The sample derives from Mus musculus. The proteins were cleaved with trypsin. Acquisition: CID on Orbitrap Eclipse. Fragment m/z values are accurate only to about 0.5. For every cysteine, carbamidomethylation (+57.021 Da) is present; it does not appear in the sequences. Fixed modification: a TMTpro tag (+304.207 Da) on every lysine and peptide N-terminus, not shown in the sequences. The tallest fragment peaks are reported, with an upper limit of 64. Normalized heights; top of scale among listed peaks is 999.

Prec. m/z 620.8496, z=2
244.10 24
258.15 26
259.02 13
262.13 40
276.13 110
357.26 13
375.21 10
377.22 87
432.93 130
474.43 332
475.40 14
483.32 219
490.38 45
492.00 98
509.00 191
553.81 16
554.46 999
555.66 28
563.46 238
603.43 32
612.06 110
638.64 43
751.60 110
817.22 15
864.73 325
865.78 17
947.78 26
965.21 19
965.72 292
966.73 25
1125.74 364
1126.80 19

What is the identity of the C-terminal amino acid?
Residue: proline (P).

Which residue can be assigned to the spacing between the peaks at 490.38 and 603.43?
Spacing 113.05 -> leucine or isoleucine (L/I), residue mass 113.08.

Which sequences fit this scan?
LGYILTCP, 0.99

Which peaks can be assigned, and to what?
1125.74  b7
864.73  b5
965.72  b6
751.60  b4
612.06  precursor-H2O²⁺
276.13  y2
377.22  y3
490.38  y4
638.64  b3
603.43  y5
947.78  b6-H2O
258.15  y2-H2O
966.73  b6 13C
1126.80  b7 13C
865.78  b5 13C